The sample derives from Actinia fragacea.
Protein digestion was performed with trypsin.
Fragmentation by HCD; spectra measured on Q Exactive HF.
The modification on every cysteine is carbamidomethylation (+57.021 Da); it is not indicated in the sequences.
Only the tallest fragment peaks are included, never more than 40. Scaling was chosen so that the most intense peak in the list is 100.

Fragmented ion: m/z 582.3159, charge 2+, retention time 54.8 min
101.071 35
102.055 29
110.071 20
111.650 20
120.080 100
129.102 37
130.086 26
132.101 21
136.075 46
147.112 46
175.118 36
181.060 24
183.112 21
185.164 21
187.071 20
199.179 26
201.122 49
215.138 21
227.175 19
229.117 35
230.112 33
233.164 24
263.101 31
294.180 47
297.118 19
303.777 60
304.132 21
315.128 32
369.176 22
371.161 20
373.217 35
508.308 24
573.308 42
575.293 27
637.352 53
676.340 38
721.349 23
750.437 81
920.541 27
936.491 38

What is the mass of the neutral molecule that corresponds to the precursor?
1162.617 Da, i.e. (m/z − 1.00728) × 2.

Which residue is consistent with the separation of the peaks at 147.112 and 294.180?
The gap equals 147.068 and corresponds to phenylalanine (F), which has a residue mass of 147.068.

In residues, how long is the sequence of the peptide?
A total of 10 residues.

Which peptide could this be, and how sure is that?
QDAVIETIFK (0.99)

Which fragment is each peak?
101.07,a1
102.06,immonium E
120.08,immonium F
129.10,y1-H2O
130.09,y1-NH3
147.11,y1
294.18,y2
297.12,b3-H2O
315.13,b3
508.31,y4
573.31,parent-H2O++
637.35,y5
750.44,y6
920.54,y8

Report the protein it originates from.
Uncharacterized protein LOC116296472 (LOC116296472, A0A6P8I5T8, Actinia tenebrosa), residues 119 to 128.

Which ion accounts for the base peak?
At m/z 120.080 the ion is immonium F, which denotes the immonium ion of phenylalanine.